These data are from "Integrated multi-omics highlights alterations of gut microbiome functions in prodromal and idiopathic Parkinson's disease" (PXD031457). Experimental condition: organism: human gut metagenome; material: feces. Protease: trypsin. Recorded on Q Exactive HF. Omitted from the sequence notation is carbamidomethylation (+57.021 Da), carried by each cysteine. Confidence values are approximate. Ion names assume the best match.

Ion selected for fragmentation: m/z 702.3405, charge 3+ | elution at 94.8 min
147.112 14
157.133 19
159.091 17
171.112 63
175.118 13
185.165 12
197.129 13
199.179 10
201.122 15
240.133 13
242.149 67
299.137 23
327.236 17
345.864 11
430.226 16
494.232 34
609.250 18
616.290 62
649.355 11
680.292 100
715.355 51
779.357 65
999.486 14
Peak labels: 147.112 y1 +K; 494.232 y4 +AM(ox)E; 609.250 y5 +D; 680.292 y6 +A; 779.357 y7 +V; 171.112 b2 +VA; 242.149 b3 +A; 430.226 y4-64; 616.290 y6-64; 715.355 y7-64; 201.122 int. IS
Possible identities: {"VAAISAGDEEVGNLVADAM(ox)EK": "90%"}
Formula: C87H145N23O35S
Calculated monoisotopic mass: 2103.9994 Da
Cleavages seen: 7 of 20
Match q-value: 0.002
Observed mass: 2104.000 Da
Order not shown by the fragments: V1-A2, I4-L14, A18-E20